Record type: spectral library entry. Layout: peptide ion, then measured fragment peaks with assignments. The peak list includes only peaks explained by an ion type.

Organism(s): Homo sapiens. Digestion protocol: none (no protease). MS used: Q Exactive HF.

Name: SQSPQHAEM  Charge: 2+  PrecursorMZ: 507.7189
84.045|10% <immonium E-18>
101.072|9% <immonium Q>
102.055|9% <immonium E>
104.053|12% <immonium M>
110.072|28% <immonium H>
150.059|23% <y1>
198.087|6% <b2-18>
199.072|23% <b2-17>
216.098|100% <b2>
261.090|11% <y2-18>
286.103|7% <b3-17>
303.130|18% <b3>
320.135|3% <internal HAE-18>
338.146|6% <internal HAE>
356.658|3% <y6^2>
363.177|8% <internal PQH>
391.169|3% <y7-18^2>
434.217|11% <internal PQHA>
450.210|13% <internal SPQH>
487.197|44% <y4>
563.256|14% <internal PQHAE>
597.246|3% <y5-18>
598.231|7% <y5-17>
615.255|6% <y5>
712.308|45% <y6>
781.325|4% <y7-18>
799.341|66% <y7>
910.370|5% <y8-17>
How sure: 0.99

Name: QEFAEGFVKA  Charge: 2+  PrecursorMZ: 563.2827
84.045|19% <immonium E-18>
84.081|23% <immonium K-17>
101.072|17% <a1>
102.056|2% <immonium E>
120.081|100% <immonium F>
191.118|4% <internal FA-28>
200.139|2% <y2-18>
201.087|10% <internal AE>
201.123|11% <y2-17>
205.098|2% <internal GF>
218.150|71% <y2>
219.113|11% <internal FA>
228.171|15% <internal VK>
230.114|18% <a2>
240.098|13% <b2-18>
241.082|17% <b2-17>
258.109|20% <b2>
317.218|14% <y3>
334.140|12% <internal EGF>
348.155|7% <internal EFA>
387.166|4% <b3-18>
388.150|40% <b3-17>
405.178|15% <b3>
458.206|7% <b4-18>
459.187|17% <b4-17>
464.286|3% <y4>
518.759|3% <b9^2>
521.309|40% <y5>
587.245|5% <b5-18>
632.340|9% <y6-18>
644.267|15% <b6-18>
645.253|5% <b6-17>
650.352|31% <y6>
721.388|38% <y7>
791.336|60% <b7-18>
868.457|34% <y8>
890.406|32% <b8-18>
How sure: 0.99